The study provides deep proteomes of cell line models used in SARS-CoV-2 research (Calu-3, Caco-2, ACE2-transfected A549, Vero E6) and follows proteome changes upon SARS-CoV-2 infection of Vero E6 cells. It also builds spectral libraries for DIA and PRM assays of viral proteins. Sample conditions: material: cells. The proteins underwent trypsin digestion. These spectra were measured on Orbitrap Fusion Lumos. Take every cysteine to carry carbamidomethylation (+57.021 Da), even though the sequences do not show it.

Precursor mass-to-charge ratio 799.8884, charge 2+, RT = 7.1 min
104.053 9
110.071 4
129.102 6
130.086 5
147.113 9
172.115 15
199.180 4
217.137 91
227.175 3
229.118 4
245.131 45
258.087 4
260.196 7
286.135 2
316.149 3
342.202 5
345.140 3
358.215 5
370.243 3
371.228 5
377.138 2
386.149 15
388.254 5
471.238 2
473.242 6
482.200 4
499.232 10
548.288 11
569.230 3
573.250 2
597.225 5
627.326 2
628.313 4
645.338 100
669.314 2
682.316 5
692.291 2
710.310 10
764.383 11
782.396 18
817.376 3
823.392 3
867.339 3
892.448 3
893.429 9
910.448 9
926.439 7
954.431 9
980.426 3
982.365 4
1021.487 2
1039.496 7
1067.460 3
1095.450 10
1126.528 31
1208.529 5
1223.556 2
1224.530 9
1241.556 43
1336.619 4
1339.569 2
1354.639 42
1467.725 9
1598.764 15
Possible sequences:
- MLLDSEQHPCQLK [0.99]
Modified residues: only the fixed ones
Error: +1.9 ppm
Bonds covered: 12 of 12
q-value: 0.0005
Precursor neutral mass: 1597.762 Da
Order not fixed by the main ion series: none
Fragment ions:
- 104.05: immonium M
- 110.07: immonium H
- 129.10: y1-18
- 130.09: y1-17
- 147.11: y1
- 199.18: internal-LL-28
- 217.14: a2
- 227.18: internal-LL
- 229.12: internal-LD
- 245.13: b2
- 260.20: y2
- 316.15: internal-LDS
- 342.20: internal-LLD
- 345.14: internal-SEQ
- 358.22: b3
- 370.24: y3-18
- 371.23: y3-17
- 386.15: internal-PCQ
- 388.25: y3
- 473.24: b4
- 482.20: internal-SEQH
- 499.23: internal-PCQL
- 548.29: y4
- 628.31: y5-17
- 645.34: y5
- 669.31: y11-17(2+)
- 782.40: y6
- 817.38: b7
- 893.43: y7-17
- 910.45: y7
- 926.44: a8
- 954.43: b8
- 1021.49: y8-18
- 1039.50: y8
- 1126.53: y9
- 1223.56: y10-18
- 1224.53: y10-17
- 1241.56: y10
- 1336.62: y11-18
- 1339.57: b11
- 1354.64: y11
- 1467.73: y12
- 1598.76: p